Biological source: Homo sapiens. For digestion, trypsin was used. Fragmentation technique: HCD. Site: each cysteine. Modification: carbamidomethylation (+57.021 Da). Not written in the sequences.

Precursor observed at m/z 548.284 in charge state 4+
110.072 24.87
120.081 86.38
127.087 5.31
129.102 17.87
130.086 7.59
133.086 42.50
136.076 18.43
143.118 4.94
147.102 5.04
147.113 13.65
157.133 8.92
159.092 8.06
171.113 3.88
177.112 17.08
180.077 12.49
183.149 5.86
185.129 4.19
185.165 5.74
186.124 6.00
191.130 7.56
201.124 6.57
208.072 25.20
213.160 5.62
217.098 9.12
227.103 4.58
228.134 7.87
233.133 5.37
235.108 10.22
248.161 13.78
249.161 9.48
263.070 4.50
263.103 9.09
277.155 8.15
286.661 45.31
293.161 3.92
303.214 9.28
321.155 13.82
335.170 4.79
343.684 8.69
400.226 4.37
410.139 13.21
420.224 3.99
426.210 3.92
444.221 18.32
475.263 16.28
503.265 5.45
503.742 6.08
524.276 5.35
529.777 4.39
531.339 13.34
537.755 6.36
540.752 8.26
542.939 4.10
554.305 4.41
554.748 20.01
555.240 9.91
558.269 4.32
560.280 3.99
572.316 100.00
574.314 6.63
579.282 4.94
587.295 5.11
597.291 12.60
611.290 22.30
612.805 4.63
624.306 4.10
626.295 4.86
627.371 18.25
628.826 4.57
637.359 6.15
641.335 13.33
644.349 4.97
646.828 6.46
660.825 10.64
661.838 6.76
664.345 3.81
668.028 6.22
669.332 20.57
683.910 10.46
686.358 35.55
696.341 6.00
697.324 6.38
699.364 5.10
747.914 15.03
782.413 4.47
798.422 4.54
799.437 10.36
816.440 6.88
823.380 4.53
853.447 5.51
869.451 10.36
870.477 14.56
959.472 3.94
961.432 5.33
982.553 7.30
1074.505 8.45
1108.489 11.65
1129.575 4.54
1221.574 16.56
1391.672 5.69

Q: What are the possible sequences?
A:
1. FDM(+15.99)IWDRGALVAINPGDRK (high)

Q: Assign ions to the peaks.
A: y1 +K 147.113; y2 +R 303.214; y4 +GD 475.263; y4+++ 159.092; y5 +P 572.316; y5++ 286.661; y6 +N 686.358; y6++ 343.684; y7 +I 799.437; y7++ 400.226; y8 +A 870.477; b2 +FD 263.103; b3 +M(+15.99) 410.139; b9 1108.489; b9++ 554.748; b10 +L 1221.574; b10++ 611.290; b11++ +V 660.825; b12 +A 1391.672; b12++ 696.341; y1-H2O 129.102; y1-NH3 130.086; y5-H2O 554.305; y6-NH3 669.332; y6-NH3++ 335.170; y7-NH3 782.413; y8-NH3 853.447; a2 235.108; VA-CO internal 143.118; AL-CO internal 157.133; VA internal 171.113; AL internal 185.129; LV-CO internal 185.165; LV internal 213.160; IN internal 228.134; DM(+15.99) internal 263.070; PGDR internal 426.210; imm. F 120.081

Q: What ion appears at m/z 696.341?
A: m/z 696.341 represents b12++, namely the first 12 residues (FDMIWDRGALVA), charge 2+.